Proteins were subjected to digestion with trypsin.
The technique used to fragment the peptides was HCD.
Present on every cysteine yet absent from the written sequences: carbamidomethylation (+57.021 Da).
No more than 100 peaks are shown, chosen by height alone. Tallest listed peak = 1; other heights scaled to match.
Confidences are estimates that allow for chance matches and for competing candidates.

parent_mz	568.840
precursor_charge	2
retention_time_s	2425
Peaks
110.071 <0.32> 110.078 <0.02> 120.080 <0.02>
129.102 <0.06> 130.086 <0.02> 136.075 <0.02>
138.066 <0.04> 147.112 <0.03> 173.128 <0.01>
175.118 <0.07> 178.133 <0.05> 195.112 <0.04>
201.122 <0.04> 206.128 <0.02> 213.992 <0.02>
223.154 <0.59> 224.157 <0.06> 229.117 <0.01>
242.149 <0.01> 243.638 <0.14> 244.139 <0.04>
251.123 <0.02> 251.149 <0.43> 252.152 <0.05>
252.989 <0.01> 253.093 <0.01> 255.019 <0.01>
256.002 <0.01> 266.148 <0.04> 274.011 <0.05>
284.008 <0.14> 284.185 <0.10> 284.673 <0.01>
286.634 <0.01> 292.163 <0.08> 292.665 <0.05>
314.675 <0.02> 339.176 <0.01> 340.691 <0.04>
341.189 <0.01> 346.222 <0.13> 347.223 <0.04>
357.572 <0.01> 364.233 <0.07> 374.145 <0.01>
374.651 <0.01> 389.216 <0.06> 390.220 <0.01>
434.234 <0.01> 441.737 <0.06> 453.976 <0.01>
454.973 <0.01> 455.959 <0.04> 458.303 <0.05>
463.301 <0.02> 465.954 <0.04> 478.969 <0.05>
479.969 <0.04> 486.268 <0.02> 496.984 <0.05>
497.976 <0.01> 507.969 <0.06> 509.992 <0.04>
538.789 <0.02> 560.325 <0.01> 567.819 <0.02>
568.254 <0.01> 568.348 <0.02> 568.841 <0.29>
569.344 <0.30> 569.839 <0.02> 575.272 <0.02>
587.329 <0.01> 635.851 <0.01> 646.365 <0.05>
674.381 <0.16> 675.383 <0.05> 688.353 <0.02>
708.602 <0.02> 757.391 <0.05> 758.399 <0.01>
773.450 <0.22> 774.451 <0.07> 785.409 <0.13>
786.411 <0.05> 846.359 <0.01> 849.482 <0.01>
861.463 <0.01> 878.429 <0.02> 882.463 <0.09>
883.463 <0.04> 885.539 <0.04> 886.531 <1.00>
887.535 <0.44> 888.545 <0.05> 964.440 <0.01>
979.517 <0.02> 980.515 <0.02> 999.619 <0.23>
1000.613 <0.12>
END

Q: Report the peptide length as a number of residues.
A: Length: 10 residues.

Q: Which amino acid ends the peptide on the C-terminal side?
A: R, arginine.

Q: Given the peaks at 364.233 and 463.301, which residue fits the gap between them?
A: The interval measures 99.068 and matches valine (V), residue mass 99.068.

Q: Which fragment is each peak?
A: 175.118 y1 | 458.303 y4 | 674.381 y6 | 773.450 y7 | 886.531 y8 | 999.619 y9 | 251.149 b2 | 364.233 b3 | 463.301 b4 | 849.482 b8 | 346.222 b3-H2O | 223.154 a2 | 560.325 precursor-NH3^2 | 568.841 precursor^2 | 110.071 imm. H | 224.157 a2+i | 252.152 b2+i | 347.223 b3-H2O+i | 569.344 precursor^2+i | 675.383 y6+i | 774.451 y7+i | 887.535 y8+i | 888.545 y8+2i

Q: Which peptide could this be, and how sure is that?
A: HILVSQ[+0.9840]GLIR
ID confidence: firm, 99%

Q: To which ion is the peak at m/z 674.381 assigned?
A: The ion observed at m/z 674.381 is y6. It represents the last 6 residues (SQGLIR), charge 1+.

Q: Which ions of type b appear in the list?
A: b2, b3, b4 and b8.